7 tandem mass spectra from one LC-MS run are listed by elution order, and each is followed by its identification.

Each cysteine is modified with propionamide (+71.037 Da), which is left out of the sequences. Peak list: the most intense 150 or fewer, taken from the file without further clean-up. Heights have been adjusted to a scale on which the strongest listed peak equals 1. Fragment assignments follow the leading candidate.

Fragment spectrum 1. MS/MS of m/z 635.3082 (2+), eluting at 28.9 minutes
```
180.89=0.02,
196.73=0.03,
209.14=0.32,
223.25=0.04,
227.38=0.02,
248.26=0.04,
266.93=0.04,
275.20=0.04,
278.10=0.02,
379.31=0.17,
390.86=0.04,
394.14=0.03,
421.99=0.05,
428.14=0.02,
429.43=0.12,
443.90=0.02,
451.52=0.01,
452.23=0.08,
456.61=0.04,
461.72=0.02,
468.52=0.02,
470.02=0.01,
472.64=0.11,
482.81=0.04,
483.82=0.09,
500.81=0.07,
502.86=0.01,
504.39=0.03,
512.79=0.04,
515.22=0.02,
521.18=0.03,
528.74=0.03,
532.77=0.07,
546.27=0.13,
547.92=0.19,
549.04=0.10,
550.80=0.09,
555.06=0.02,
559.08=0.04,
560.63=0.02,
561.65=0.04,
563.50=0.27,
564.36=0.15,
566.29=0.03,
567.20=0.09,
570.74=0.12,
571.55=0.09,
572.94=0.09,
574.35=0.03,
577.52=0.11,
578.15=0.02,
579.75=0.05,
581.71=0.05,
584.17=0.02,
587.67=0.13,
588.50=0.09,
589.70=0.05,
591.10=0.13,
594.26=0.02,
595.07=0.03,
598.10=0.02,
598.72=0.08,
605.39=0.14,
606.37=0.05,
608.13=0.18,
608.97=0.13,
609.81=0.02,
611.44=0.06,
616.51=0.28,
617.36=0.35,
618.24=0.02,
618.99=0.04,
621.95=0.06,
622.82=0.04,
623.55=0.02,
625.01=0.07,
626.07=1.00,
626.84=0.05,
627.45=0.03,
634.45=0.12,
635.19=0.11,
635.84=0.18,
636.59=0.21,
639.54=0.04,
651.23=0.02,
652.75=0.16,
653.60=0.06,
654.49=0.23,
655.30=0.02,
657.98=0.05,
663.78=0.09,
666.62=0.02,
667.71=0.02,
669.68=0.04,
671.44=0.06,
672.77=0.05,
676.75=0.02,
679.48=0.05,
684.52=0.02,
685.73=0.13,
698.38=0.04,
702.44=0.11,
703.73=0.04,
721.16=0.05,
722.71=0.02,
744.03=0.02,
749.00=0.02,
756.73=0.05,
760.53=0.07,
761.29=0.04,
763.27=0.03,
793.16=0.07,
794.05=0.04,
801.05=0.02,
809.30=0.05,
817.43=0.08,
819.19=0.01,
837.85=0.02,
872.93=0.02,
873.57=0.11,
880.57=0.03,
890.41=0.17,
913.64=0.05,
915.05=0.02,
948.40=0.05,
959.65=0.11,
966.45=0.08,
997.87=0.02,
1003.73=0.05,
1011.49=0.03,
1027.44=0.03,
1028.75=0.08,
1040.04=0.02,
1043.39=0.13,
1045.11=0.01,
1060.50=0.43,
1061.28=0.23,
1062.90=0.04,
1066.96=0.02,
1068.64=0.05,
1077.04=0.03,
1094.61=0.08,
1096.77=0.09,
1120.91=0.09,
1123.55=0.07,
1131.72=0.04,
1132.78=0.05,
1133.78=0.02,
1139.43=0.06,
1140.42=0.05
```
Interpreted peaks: 890.41 = y7, 1060.50 = y9, 209.14 = b2, 379.31 = b4, 966.45 = b9, 483.82 = b9++, 1094.61 = b10, 547.92 = b10++, 817.43 = b8-H2O, 948.40 = b9-H2O, 626.07 = prec-H2O++
Match: HAGLENVNMQR picked at isotope +1
Confidence: 0.99
Intensity explained: 23%

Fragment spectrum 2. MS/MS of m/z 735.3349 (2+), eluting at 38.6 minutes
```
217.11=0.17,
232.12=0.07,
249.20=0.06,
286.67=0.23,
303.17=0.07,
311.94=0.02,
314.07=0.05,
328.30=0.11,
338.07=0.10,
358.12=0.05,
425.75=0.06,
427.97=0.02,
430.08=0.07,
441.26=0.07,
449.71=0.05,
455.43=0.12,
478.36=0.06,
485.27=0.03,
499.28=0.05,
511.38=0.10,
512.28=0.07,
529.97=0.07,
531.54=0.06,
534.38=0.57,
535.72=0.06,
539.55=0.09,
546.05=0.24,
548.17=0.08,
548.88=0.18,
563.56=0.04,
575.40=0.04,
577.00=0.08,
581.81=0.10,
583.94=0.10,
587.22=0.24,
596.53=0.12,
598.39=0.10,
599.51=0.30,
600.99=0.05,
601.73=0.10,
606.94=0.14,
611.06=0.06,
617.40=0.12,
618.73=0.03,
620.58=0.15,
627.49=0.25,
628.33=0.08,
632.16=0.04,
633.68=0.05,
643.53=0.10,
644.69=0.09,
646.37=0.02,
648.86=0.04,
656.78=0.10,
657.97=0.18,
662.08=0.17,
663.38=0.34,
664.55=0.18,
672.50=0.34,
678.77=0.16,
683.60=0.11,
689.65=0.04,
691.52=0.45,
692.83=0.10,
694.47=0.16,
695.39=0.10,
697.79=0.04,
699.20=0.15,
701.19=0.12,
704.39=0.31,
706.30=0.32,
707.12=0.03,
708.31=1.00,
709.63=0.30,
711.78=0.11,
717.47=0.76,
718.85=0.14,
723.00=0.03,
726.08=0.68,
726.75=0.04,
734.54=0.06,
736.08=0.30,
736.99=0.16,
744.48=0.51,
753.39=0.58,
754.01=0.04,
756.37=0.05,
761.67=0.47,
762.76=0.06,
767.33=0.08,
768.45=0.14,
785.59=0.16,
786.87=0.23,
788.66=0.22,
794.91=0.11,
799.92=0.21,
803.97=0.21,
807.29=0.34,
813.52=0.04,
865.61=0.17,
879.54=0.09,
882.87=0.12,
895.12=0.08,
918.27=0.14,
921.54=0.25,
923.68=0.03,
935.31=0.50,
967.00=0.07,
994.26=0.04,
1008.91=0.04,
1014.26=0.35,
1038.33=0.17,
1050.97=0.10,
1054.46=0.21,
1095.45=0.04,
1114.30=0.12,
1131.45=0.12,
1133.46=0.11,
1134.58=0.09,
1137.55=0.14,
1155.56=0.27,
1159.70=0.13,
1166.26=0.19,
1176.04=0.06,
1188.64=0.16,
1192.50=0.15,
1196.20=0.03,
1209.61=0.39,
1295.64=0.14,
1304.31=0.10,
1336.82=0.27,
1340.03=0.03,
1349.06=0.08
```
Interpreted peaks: 338.07 = y2, 534.38 = y4, 708.31 = y5, 807.29 = y6, 921.54 = y7, 583.94 = y9++, 232.12 = b2, 303.17 = b3, 548.17 = b5, 662.08 = b6, 935.31 = b8, 1131.45 = b10, 918.27 = b8-NH3, 726.08 = prec-H2O++
Match: CGACANVCPVYR picked at isotope +1
Confidence: 0.99
Intensity explained: 20%

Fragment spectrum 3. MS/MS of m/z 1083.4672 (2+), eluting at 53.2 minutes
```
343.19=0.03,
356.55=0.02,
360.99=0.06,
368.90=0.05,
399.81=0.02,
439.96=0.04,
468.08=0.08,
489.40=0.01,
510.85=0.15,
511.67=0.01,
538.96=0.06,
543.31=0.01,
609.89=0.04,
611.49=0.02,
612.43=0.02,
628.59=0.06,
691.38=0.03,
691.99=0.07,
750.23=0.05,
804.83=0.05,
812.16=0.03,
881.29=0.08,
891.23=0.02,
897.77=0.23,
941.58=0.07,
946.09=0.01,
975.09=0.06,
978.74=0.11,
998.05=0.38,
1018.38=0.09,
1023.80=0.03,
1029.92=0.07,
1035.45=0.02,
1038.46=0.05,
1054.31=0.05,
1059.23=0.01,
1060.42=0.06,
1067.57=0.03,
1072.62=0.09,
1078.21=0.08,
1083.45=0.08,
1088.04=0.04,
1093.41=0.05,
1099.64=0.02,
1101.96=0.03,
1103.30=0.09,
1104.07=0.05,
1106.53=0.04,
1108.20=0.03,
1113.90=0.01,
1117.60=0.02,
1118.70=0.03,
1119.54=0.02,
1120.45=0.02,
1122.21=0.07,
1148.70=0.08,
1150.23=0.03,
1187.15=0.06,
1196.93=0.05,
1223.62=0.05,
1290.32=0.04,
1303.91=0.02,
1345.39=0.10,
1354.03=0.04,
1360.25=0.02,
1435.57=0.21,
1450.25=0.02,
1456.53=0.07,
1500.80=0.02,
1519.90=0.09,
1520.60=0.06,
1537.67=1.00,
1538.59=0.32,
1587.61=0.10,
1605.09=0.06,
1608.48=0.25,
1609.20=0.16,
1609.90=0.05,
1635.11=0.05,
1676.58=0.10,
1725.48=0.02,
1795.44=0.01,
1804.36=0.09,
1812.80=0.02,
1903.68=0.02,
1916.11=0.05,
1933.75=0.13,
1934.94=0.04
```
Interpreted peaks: 360.99 = y3, 691.38 = y6, 891.23 = y8, 1093.41 = y10, 1537.67 = y14, 1608.48 = y15, 804.83 = y15++, 897.77 = y17++, 998.05 = y19++, 812.16 = b9, 1072.62 = b11, 1345.39 = b14, 1676.58 = b17, 1933.75 = b19, 1520.60 = y14-NH3, 1054.31 = b11-H2O, 1456.53 = b15-H2O, 1587.61 = b16-H2O, 1538.59 = y14 M+1, 1934.94 = b19 M+1
Match: AVAEGEAPSEMDSAEMAQEGR picked at isotope +1
Confidence: 0.99
Intensity explained: 49%

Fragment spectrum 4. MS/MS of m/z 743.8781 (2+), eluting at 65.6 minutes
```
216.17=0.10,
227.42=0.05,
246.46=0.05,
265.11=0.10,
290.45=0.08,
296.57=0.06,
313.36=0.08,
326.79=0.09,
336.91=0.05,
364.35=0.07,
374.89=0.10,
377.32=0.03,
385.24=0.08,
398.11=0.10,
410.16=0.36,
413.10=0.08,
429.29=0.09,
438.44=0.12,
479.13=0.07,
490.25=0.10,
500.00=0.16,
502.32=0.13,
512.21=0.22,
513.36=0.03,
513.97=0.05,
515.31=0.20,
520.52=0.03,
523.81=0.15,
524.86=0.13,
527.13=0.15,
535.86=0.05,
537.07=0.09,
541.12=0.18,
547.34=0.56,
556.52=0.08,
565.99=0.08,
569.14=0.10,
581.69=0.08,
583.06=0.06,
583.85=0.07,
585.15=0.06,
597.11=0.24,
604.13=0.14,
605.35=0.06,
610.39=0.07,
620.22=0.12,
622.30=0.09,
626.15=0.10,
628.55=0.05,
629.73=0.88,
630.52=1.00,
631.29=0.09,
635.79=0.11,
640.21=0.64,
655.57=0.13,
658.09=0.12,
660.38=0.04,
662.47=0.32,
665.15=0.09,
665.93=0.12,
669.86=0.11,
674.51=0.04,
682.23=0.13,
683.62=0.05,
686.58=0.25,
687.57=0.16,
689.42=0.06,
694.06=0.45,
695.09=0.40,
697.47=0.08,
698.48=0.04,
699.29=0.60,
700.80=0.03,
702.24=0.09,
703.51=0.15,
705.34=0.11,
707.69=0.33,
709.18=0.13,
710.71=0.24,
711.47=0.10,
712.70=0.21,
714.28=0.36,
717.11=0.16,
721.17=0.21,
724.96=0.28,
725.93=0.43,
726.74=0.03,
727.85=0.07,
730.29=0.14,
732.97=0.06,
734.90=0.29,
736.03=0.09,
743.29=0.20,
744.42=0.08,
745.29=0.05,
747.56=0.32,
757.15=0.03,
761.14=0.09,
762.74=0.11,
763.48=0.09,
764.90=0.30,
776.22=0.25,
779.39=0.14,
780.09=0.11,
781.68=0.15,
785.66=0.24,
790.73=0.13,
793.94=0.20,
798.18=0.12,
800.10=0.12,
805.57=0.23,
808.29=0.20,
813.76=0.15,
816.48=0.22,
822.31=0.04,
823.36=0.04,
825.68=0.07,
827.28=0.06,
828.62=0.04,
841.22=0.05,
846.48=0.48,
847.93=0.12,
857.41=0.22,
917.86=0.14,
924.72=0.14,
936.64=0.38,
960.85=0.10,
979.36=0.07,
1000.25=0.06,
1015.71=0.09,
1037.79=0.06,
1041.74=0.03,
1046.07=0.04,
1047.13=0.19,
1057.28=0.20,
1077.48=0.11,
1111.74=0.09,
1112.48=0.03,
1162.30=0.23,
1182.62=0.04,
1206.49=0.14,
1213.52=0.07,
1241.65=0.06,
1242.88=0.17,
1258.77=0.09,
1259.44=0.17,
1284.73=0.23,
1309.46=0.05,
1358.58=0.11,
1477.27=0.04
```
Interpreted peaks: 490.25 = y4, 547.34 = y5, 660.38 = y6, 747.56 = y7, 846.48 = y8, 523.81 = y10++, 1258.77 = y12, 629.73 = y12++, 694.06 = y14++, 569.14 = b6, 640.21 = b7, 1111.74 = b12, 828.62 = y8-H2O, 1241.65 = y12-NH3, 622.30 = b7-H2O
Match: VGAPDEAVSLGDTVR picked at isotope +1
Confidence: 0.99
Intensity explained: 18%

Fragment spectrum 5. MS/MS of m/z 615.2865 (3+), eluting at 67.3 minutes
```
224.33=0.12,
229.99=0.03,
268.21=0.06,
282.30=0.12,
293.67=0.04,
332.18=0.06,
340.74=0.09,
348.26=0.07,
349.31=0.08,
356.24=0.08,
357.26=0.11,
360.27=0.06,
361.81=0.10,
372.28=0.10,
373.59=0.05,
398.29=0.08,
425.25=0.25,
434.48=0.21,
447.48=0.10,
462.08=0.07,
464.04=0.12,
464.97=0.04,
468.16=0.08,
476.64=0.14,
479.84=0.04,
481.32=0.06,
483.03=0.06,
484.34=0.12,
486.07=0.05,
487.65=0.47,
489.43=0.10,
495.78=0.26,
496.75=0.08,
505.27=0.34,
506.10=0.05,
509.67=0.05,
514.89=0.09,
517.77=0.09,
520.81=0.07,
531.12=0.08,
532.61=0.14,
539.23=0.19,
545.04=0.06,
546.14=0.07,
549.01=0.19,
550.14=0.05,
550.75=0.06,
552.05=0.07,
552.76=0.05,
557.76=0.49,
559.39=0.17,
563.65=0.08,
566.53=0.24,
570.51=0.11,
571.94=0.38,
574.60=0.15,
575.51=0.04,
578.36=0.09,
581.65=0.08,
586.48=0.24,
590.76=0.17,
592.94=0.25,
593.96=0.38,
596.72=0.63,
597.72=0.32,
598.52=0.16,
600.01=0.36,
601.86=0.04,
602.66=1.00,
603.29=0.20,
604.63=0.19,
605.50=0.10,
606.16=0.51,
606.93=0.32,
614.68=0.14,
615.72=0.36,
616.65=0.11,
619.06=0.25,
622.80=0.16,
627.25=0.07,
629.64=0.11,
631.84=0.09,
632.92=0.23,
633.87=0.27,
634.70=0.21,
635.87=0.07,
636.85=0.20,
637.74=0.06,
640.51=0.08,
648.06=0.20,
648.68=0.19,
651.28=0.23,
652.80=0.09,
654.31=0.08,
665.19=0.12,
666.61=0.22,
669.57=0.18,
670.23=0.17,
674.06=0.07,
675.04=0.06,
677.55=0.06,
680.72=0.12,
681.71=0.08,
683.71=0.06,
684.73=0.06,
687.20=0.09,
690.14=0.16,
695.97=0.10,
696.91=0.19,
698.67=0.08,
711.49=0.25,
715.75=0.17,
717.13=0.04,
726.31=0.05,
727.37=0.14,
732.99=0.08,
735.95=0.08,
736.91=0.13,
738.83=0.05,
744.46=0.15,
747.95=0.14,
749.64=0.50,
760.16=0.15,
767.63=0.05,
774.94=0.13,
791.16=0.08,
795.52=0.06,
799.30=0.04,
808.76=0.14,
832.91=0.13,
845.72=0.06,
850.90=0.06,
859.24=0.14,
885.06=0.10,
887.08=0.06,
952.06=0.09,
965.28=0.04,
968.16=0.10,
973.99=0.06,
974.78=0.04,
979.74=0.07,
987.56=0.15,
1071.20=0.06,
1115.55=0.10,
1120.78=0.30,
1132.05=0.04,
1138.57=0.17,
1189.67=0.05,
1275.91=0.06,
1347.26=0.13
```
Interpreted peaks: 349.31 = y3, 464.04 = y4, 606.16 = y11++, 735.95 = y14++, 372.28 = b3, 744.46 = b7, 487.65 = b9++, 690.14 = b13++, 791.16 = b15++, 332.18 = y3-NH3, 557.76 = b11-H2O++, 464.97 = y4 M+1
Match: AHYTGTLDDGTVFDSSR picked at isotope +2
Confidence: 0.95
Intensity explained: 11%

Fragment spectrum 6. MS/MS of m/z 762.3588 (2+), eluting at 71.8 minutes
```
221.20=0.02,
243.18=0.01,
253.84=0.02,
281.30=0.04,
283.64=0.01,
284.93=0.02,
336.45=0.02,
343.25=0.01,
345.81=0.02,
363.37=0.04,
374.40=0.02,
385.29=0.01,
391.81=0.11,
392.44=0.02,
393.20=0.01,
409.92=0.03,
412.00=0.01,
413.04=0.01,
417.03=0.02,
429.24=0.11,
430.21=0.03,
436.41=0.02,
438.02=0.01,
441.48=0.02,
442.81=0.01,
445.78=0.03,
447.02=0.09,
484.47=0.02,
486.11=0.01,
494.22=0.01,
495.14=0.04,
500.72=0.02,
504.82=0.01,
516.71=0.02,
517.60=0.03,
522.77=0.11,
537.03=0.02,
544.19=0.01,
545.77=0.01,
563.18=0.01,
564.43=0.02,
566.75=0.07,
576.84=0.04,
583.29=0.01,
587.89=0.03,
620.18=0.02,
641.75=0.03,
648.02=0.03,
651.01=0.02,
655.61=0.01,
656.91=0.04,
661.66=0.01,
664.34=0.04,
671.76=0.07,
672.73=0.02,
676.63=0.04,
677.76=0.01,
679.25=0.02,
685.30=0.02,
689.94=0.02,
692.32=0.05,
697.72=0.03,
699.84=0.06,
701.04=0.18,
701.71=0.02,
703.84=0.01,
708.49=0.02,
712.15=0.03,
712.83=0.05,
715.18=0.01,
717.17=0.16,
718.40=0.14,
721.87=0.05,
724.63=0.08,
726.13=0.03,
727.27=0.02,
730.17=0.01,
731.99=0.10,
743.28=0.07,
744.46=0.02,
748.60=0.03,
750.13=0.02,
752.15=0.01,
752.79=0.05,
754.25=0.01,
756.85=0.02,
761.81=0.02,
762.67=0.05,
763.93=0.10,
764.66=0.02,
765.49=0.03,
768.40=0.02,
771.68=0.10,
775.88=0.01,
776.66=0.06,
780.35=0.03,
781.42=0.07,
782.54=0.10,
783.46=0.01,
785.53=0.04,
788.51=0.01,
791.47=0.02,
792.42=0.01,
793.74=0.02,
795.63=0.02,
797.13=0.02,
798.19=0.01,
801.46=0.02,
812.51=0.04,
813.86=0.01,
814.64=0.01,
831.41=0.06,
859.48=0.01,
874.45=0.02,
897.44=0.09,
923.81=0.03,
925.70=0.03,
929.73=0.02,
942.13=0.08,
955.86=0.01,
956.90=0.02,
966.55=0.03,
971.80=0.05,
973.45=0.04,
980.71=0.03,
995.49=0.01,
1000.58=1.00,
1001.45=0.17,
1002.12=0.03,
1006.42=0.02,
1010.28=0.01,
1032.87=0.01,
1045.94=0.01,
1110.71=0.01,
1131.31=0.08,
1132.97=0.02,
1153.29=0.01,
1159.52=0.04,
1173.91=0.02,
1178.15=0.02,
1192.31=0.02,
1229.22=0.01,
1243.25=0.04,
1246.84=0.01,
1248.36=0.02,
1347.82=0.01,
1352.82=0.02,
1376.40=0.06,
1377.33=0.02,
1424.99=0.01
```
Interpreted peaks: 1000.58 = y9, 1131.31 = y10, 391.81 = b3, 522.77 = b4, 1376.40 = b12, 495.14 = a4, 1001.45 = y9 M+1, 1377.33 = b12 M+1
Match: LDYMPQEEGALEK picked at isotope +1
Confidence: 0.95
Intensity explained: 26%

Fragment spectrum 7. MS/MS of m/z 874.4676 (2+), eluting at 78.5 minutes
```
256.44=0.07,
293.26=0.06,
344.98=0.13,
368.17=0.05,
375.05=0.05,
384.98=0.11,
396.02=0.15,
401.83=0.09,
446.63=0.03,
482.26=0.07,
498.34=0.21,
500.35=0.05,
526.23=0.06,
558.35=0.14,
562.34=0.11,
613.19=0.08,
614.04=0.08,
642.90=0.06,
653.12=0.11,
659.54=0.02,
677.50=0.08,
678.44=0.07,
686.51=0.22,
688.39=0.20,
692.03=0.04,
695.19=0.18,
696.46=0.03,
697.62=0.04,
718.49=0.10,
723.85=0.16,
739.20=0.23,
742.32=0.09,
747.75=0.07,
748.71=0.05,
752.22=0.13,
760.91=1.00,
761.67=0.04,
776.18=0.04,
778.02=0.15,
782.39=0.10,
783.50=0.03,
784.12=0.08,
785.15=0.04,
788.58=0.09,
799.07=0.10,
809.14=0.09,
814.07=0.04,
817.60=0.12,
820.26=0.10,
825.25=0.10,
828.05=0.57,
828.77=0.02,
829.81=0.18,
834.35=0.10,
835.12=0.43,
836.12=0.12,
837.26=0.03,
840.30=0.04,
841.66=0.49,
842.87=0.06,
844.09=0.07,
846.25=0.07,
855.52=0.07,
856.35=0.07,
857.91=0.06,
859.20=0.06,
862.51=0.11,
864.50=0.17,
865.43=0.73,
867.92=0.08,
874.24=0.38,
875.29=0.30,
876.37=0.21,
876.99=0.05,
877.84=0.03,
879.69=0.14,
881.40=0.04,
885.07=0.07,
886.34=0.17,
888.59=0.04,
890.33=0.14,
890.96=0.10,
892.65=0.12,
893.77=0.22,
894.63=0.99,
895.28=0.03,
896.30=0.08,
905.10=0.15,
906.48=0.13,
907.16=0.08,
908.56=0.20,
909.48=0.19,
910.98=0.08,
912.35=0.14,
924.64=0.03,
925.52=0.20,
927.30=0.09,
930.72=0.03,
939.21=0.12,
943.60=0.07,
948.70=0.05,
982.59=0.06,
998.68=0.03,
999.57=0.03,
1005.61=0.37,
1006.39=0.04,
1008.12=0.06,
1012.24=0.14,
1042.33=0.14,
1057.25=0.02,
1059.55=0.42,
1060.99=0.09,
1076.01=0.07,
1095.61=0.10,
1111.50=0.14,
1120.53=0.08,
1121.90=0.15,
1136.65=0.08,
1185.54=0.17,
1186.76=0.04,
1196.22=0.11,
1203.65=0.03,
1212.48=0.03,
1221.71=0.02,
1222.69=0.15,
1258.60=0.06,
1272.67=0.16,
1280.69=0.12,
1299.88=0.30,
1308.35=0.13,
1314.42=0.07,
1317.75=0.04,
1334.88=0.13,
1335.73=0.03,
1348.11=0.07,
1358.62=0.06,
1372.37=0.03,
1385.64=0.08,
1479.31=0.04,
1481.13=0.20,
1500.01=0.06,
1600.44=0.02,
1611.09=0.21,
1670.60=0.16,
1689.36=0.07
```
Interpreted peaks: 562.34 = y5, 677.50 = y6, 835.12 = y8, 1005.61 = y10, 1120.53 = y11, 1334.88 = y13, 760.91 = y15++, 817.60 = y16++, 526.23 = b5, 742.32 = b7, 912.35 = b9, 1185.54 = b12, 1385.64 = b14, 1203.65 = y12-H2O, 498.34 = a5, 836.12 = y8 M+1, 1335.73 = y13 M+1
Match: LLGEITDGLSADEASKK picked at isotope +1
Confidence: 0.99
Intensity explained: 18%

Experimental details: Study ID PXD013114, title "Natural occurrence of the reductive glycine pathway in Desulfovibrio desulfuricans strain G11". The biological material was derived from Desulfovibrio falkowii. Tests whether Desulfovibrio desulfuricans strain G11 fixes CO2 through the reductive glycine pathway. Label-free proteomes of cells grown autotrophically (H2/CO2/sulphate) were compared with cells grown heterotrophically with added acetate (acetate/H2/CO2/sulphate), in biological replicates; only two heterotrophic runs are in this set. Sample details: strain: G11 (DSM 7057); material: cells; medium: heterotrophic (acetate/H2/CO2/sulphate); time: late exponential phase. Digestion enzyme: trypsin. The instrument was LTQ Orbitrap, and the fragmentation method was CID. Fragment masses are of low resolution, good to about 0.5 m/z.